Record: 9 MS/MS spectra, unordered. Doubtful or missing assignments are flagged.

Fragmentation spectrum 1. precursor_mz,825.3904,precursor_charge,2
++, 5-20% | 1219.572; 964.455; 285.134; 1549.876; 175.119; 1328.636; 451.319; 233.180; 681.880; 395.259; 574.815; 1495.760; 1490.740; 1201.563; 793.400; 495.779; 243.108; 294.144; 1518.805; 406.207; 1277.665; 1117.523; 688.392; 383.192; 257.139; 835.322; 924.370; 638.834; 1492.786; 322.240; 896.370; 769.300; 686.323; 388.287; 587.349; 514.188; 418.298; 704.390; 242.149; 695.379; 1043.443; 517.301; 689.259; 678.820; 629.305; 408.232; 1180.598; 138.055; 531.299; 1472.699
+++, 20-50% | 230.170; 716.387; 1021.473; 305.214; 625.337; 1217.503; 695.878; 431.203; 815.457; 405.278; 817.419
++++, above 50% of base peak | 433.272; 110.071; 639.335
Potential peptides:
  [+304.2071]-QPGEVC[+45.9877]GPTHFQ 90%
Source protein: Basement membrane-specific heparan sulfate proteoglycan core protein (Hspg2, Q05793); Measured neutral mass: 1648.766 Da
Marked peaks:
294.14  y2
431.20  y3
629.31  y5
686.32  y6
835.32  y7
1217.50  y11
433.27  b1
587.35  b3
716.39  b4
815.46  b5
964.46  b6
1021.47  b7
1219.57  b9
678.82  b10^2
1201.56  b9-H2O
405.28  a1
688.39  a4
257.14  int HF-CO
285.13  int HF
383.19  int PGEV
110.07  imm(H)
305.21  intact tag

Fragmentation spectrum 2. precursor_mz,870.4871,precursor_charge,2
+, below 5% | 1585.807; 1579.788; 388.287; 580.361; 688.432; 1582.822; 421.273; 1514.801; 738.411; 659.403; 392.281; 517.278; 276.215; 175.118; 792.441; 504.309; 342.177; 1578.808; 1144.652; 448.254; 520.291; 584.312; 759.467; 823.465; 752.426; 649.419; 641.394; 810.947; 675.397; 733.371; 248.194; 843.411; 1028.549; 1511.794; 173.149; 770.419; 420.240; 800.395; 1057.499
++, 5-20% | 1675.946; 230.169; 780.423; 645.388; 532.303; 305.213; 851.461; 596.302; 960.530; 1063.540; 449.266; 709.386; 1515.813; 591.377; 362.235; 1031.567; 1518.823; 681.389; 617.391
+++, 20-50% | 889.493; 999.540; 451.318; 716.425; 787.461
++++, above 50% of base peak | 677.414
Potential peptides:
  [TMTpro]-GSM[Oxidation]IAAPDPEK[TMTpro] 90%
Bond coverage: 10 of 10; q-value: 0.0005; Source protein: Alpha-mannosidase 2C1 (Man2c1, Q91W89); Measured neutral mass: 1738.960 Da
Marked peaks:
451.32  y1
580.36  y2
677.41  y3
792.44  y4
889.49  y5
960.53  y6
1031.57  y7
1144.65  y8
362.24  b1
449.27  b2
596.30  b3
709.39  b4
780.42  b5
851.46  b6
1063.54  b8
659.40  y3-H2O
532.30  b3-CH4SO
645.39  b4-CH4SO
716.43  b5-CH4SO
787.46  b6-CH4SO
999.54  b8-CH4SO
421.27  a2
681.39  a4
752.43  a5
823.47  a6
305.21  intact tag

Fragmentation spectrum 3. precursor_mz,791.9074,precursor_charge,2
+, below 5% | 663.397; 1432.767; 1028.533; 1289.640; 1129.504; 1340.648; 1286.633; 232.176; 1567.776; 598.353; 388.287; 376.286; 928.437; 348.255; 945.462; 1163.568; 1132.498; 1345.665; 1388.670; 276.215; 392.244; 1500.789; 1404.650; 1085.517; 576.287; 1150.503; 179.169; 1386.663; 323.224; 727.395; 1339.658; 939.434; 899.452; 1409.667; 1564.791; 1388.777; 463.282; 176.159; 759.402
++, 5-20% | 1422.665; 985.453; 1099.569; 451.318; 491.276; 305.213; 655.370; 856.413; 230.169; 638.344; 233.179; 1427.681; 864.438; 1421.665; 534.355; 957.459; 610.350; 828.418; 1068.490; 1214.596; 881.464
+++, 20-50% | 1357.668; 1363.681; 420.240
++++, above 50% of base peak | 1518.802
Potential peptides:
  [TMTpro]-DAFMSEM[Oxidation]K[TMTpro] 99%
Bond coverage: 6 of 7; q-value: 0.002; Source protein: Solute carrier family 4 (anion exchanger), member 1, adaptor protein (Slc4a1ap, E9PX68); Measured neutral mass: 1581.800 Da
Marked peaks:
451.32  y1
598.35  y2
727.40  y3
945.46  y5
1163.57  y7
420.24  b1
491.28  b2
638.34  b3
856.41  b5
985.45  b6
1132.50  b7
534.36  y2-CH4SO
663.40  y3-CH4SO
881.46  y5-CH4SO
928.44  y5-NH3
1028.53  y6-CH4SO
1099.57  y7-CH4SO
1068.49  b7-CH4SO
392.24  a1
463.28  a2
610.35  a3
828.42  a5
957.46  a6
305.21  intact tag

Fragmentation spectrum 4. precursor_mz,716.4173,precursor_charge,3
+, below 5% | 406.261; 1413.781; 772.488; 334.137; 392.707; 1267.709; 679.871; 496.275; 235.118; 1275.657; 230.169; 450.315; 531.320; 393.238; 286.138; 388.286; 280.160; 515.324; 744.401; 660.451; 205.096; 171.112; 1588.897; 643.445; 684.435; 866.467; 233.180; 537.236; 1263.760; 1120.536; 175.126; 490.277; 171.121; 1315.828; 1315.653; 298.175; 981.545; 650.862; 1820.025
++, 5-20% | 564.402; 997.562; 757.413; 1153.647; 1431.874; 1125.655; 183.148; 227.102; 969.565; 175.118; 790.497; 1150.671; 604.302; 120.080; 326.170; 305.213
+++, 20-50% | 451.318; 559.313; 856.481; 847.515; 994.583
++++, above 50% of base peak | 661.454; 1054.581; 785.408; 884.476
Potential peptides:
  [TMTpro]-TH[Oxidation]PEVIGVFGEPLK[TMTpro] 90%
Bond coverage: 12 of 13; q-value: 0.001; Source protein: Mitochondrial import inner membrane translocase subunit Tim21 (Timm21, Q8CCM6); Measured neutral mass: 2146.230 Da
Marked peaks:
451.32  y1
564.40  y2
661.45  y3
790.50  y4
847.52  y5
994.58  y6
1150.67  y8
1263.76  y9
406.26  b1
559.31  b2
280.16  b2^2
785.41  b4
884.48  b5
997.56  b6
1054.58  b7
1153.65  b8
650.86  b9^2
643.45  y3-H2O
772.49  y4-H2O
866.47  b5-H2O
490.28  b6-H2O^2
531.32  a2
757.41  a4
856.48  a5
969.57  a6
1125.66  a8
171.11  int IG
205.10  int FG
227.10  int PE
326.17  int PEV
334.14  int FGE
496.28  int PEVIG
120.08  imm(F)
305.21  intact tag

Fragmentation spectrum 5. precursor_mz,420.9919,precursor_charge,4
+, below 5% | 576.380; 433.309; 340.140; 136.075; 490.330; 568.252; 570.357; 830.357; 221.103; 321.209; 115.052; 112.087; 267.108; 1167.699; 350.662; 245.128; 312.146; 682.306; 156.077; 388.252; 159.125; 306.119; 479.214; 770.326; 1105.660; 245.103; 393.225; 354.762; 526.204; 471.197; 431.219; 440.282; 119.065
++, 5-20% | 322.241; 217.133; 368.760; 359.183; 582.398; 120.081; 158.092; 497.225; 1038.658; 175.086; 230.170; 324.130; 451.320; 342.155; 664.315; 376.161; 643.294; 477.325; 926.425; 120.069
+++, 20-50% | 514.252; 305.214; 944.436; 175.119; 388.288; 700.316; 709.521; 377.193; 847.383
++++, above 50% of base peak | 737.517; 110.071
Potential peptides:
  [TMTpro]-K[TMTpro]PFGEHW[Oxidation]R 75%
Measured neutral mass: 1679.938 Da
Marked peaks:
175.12  y1
377.19  y2
514.25  y3
643.29  y4
700.32  y5
350.66  y5^2
847.38  y6
944.44  y7
737.52  b1
1038.66  b4
1167.70  b5
158.09  y1-NH3
359.18  y2-H2O
497.23  y3-NH3
682.31  y5-H2O
830.36  y6-NH3
926.43  y7-H2O
709.52  a1
217.13  int PF-CO
245.13  int PF
267.11  int EH
306.12  int GEH-H2O
312.15  int HW[Oxidation]-CO
324.13  int GEH
340.14  int HW[Oxidation]
471.20  int FGEH
526.20  int GEHW[Oxidation]
568.25  int PFGEH
770.33  int PFGEHW[Oxidation]
110.07  imm(H)
112.09  imm(R-NH3)
120.08  imm(F)
305.21  intact tag

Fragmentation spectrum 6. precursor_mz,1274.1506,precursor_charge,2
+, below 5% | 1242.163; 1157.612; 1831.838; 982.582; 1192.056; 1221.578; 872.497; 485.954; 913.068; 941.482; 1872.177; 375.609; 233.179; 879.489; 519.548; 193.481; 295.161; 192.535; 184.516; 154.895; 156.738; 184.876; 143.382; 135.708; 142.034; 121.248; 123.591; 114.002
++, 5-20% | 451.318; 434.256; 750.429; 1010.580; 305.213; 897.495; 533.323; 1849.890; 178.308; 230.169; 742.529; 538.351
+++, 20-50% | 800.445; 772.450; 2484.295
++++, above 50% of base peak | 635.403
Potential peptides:
  [TMTpro]-EVN[Ammonia-loss]GLPIM[Oxidation]ESNYFDPSK[TMTpro] 70%
Measured neutral mass: 2546.287 Da
Marked peaks:
451.32  y1
538.35  y2
635.40  y3
750.43  y4
434.26  b1
533.32  b2
800.45  b5
897.50  b6
1010.58  b7
1157.61  b8
879.49  b6-H2O
772.45  a5
982.58  a7
305.21  intact tag

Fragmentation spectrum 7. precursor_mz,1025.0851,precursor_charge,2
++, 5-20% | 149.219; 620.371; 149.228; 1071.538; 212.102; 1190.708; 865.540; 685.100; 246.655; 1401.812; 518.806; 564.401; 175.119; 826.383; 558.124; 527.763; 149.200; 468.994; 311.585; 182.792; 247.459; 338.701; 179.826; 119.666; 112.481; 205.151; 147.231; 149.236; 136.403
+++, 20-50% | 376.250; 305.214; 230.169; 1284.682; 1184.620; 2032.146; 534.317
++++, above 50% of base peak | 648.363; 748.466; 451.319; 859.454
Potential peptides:
  [TMTpro]-ATGNPNPDIVW[Oxidation]LK[TMTpro] 75%
Measured neutral mass: 2048.156 Da
Marked peaks:
451.32  y1
564.40  y2
865.54  y4
1190.71  y7
1401.81  y9
376.25  b1
534.32  b3
648.36  b4
859.45  b6
1071.54  b8
1184.62  b9
748.47  y3-H2O
620.37  a4
212.10  int NP
305.21  intact tag

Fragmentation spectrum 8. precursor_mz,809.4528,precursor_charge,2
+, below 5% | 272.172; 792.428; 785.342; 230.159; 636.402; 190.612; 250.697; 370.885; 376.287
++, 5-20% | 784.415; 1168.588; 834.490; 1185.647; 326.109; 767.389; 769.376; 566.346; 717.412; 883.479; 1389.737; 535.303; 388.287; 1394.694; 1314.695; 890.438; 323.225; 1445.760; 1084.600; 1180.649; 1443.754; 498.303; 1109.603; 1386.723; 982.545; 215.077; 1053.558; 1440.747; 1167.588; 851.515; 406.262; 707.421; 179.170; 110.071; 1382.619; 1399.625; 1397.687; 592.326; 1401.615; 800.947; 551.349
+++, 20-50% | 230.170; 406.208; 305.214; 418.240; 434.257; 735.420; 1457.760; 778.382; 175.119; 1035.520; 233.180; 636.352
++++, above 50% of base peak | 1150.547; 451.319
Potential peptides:
  [TMTpro]-ETTVVW[Dioxidation]DK[TMTpro] 90%
Bond coverage: 7 of 7; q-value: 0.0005; Measured neutral mass: 1616.891 Da
Marked peaks:
451.32  y1
566.35  y2
784.42  y3
883.48  y4
982.55  y5
434.26  b1
535.30  b2
636.35  b3
735.42  b4
834.49  b5
1167.59  b7
767.39  y3-NH3
717.41  b4-H2O
406.26  a1
707.42  a4
800.95  parent-NH3^2
305.21  intact tag

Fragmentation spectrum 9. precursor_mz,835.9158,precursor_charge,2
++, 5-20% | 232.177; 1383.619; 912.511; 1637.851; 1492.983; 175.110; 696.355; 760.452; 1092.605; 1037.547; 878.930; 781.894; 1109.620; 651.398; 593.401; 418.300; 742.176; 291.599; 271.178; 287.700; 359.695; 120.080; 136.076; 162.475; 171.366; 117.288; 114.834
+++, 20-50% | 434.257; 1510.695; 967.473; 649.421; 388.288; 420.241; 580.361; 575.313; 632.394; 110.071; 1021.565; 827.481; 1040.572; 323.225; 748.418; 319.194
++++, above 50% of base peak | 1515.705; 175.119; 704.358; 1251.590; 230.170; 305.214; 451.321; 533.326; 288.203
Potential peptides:
  [TMTpro]-DLM[Dioxidation]VGDEASELR 90%
Bond coverage: 7 of 11; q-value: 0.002; Measured neutral mass: 1669.817 Da
Marked peaks:
175.12  y1
288.20  y2
575.31  y5
704.36  y6
1251.59  y11
420.24  b1
533.33  b2
696.36  b3
967.47  b6
1383.62  b10
271.18  y2-NH3
305.21  intact tag

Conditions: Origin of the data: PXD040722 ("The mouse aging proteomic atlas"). The sample was sourced from Mus musculus. enzyme=trypsin. The mass spectrometer was Orbitrap Fusion Lumos.